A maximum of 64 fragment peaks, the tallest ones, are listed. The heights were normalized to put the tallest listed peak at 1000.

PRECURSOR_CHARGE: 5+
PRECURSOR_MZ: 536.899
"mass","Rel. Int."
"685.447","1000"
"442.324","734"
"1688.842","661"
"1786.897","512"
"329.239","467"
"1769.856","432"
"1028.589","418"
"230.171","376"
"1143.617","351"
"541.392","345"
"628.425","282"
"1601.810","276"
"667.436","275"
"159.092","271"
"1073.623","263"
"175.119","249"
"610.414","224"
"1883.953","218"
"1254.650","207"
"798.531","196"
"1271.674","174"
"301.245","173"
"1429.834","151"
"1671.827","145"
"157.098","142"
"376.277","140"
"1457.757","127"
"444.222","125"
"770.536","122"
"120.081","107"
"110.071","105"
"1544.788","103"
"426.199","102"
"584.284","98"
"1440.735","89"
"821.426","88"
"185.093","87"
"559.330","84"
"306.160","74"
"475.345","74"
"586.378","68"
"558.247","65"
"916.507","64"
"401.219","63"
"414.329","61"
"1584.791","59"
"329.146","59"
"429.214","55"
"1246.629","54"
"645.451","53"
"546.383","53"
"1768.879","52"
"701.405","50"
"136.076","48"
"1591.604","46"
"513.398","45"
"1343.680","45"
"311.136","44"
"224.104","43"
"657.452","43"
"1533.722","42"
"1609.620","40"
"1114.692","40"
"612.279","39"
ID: [TMT6plex]-VLVSGLPPSGSWQDLK[TMT6plex]DHMR
Est. probability: 0.99
Also possible: nothing close
Mods: a TMT 6/10/11-plex tag on the N-terminus and a TMT 6/10/11-plex tag on K16
Calculated mass: 2679.4572 Da
Intensity explained: 74%
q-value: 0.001
Precursor neutral mass: 2679.459 Da
Peak assignments: immonium H (110.071), internal PS-CO (157.098), immonium W (159.092), y1 (175.119), internal PS (185.093), tag ion (230.171), a1 (301.245), y2 (306.160), internal PSGS (329.146), b1 (329.239), a2 (414.329), internal PPSGS (426.199), b2 (442.324), a3 (513.398), b3 (541.392), y4 (558.247), internal DLK[TMT6plex] (586.378), b4-H2O (610.414), internal PPSGSW (612.279), b4 (628.425), a5 (657.452), b5-H2O (667.436), b5 (685.447), internal DLK[TMT6plex]D (701.405), a6 (770.536), b6 (798.531), y6 (1028.589), y7 (1143.617), y8-NH3 (1254.650), y8 (1271.674), y9-NH3 (1440.735), y9 (1457.757), y10 (1544.788), y11-NH3 (1584.791), y11 (1601.810), y12-NH3 (1671.827), y12 (1688.842), y13-NH3 (1768.879)

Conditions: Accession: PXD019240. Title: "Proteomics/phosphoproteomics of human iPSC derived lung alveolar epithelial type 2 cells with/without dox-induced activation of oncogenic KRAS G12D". Organism(s): Homo sapiens. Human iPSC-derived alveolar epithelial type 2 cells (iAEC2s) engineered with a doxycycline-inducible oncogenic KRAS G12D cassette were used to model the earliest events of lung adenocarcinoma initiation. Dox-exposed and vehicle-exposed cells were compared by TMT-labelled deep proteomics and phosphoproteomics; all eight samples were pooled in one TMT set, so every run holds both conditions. Conditions of this sample: strain: iPSC line with NKX2-1 GFP and SFTPC tdTomato reporters; material: iPSC-derived alveolar epithelial type 2 cells; genotype: doxycycline-inducible KRAS G12D in AAVS1; extract: whole proteome; tmt mix: doxycycline vs vehicle. Proteins were digested with trypsin. Mass spectrometer used: Q Exactive HF-X. The software merged each recognised isotope cluster into one peak at charge 1.